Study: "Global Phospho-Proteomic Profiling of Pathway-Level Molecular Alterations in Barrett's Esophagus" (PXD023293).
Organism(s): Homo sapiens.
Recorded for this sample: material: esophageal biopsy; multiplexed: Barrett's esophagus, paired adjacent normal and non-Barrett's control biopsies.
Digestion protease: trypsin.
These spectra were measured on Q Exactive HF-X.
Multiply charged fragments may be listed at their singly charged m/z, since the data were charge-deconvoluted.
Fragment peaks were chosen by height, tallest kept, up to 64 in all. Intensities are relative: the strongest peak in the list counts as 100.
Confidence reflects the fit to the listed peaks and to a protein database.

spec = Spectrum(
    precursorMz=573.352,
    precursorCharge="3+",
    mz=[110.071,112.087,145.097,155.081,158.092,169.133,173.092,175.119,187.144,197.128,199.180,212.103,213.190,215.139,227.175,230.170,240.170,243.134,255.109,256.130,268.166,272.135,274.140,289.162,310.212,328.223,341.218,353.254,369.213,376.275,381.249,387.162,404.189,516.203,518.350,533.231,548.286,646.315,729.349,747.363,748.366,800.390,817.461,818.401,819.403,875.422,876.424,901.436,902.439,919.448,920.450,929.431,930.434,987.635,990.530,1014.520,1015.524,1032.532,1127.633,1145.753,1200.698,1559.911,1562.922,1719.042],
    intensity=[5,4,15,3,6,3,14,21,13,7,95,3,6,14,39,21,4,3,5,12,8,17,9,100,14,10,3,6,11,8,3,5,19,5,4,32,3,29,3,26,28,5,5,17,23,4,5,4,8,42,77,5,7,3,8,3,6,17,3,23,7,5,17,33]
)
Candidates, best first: {"(tmt)-NLSK(tmt)PSDAAK(tmt)": "90%"}
Calculated mass: 1717.0343 Da
Source protein: Serine/threonine-protein kinase LATS1 (LATS1, O95835)
Precursor neutral mass: 1717.034 Da
Identified fragments: 376.275 [y(1)]; 518.350 [y(3)]; 817.461 [y(6)]; 1200.698 [b(7)]; 230.170 [intact tag]